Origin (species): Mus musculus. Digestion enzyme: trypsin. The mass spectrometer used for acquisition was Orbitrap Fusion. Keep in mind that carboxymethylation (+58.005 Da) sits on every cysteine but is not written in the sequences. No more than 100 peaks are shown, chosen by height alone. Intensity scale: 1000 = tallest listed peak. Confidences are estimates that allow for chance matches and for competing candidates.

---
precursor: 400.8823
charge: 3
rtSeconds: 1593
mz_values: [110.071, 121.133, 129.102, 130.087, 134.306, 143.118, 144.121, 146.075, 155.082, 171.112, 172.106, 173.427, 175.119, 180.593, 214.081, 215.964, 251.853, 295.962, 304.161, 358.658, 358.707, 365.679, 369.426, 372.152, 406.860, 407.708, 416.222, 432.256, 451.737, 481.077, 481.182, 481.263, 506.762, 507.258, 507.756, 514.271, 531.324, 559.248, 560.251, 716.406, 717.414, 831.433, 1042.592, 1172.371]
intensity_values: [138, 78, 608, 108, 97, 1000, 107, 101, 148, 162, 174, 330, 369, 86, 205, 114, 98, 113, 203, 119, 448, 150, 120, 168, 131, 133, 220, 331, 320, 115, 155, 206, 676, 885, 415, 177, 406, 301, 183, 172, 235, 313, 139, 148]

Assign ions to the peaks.
175.119 (y1), 304.161 (y2), 432.256 (y3), 531.324 (y4), 716.406 (y6), 358.707 (y6++), 831.433 (y7), 416.222 (y7++), 451.737 (y8++), 171.112 (b2), 407.708 (y7-NH3++), 506.762 (y9-H2O++), 507.258 (y9-NH3++), 143.118 (a2), 372.152 (internal QADG), 144.121 (a2 isotope), 507.756 (y9-NH3++ isotope)

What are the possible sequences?
AVQADGQVKER
Match confidence: very high

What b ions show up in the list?
b2.

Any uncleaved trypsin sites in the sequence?
1 found, after K9.